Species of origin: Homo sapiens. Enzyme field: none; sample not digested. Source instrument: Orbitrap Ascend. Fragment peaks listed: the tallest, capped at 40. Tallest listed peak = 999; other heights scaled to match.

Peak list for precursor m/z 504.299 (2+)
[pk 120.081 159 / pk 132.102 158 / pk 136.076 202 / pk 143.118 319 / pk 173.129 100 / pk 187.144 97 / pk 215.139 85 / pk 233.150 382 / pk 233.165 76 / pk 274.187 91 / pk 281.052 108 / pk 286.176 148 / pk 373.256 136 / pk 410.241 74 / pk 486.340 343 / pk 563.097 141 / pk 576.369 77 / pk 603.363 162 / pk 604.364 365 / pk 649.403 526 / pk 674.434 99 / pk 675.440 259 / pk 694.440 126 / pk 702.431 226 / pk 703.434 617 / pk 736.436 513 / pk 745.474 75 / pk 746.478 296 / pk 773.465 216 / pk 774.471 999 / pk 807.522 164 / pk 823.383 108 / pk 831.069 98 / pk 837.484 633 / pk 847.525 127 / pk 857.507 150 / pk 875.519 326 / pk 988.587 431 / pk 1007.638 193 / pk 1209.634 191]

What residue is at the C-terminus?
V = valine.

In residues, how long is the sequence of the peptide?
9 residues.

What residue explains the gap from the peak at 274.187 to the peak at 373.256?
The gap amounts to 99.069; the matching residue is valine (V) at residue mass 99.068.

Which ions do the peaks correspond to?
136.076  imm Y
143.118  a2
274.187  y2
373.256  y3
410.241  y7-H2O(2+)
486.340  y4
649.403  y5
736.436  y6
837.484  y7

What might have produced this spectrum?
GLTSYLVRV (0.99)

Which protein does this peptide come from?
Neutrophil gelatinase-associated lipocalin (LCN2, P80188), residues 122 to 130.

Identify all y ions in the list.
y2, y3, y4, y5, y6 and y7.

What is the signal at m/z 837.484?
m/z 837.484 represents y7, namely the last 7 residues (TSYLVRV), charge 1+.